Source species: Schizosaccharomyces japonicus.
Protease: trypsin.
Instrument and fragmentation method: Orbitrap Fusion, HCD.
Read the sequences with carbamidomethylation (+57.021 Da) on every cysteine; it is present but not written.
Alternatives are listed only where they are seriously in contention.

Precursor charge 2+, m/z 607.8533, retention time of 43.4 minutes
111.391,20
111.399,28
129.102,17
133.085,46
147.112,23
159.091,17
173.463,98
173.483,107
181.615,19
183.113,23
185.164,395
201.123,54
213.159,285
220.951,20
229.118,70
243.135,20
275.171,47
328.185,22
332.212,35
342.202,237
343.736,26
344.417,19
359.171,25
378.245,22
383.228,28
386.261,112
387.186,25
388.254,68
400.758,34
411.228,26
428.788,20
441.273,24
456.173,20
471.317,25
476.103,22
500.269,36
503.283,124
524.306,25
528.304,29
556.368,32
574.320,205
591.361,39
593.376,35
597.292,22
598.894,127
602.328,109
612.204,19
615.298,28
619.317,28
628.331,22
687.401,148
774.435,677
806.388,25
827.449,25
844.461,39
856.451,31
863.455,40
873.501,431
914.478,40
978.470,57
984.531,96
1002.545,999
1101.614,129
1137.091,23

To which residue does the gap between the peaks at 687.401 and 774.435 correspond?
Between the peaks lies a gap of 87.034, matching serine (S), for which the residue mass is 87.032.

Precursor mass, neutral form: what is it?
Using (m/z − 1.00728) × 2, the mass is 1213.692 Da.

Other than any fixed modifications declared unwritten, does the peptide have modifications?
Nope.

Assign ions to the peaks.
147.112 is y1, 275.171 is y2, 388.254 is y3, 503.283 is y4, 574.320 is y5, 687.401 is y6, 774.435 is y7, 873.501 is y8, 1002.545 is y9, 1101.614 is y10, 213.159 is b2, 342.202 is b3, 441.273 is b4, 528.304 is b5, 827.449 is b8, 129.102 is y1-H2O, 984.531 is y9-H2O, 185.164 is a2, 183.113 is int. SL-H2O, 201.123 is int. SL, 229.118 is int. VE, 328.185 is int. VEV, 387.186 is int. SLAD

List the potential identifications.
IVEVSLADLQK
ID confidence: 0.99
Other possibilities: none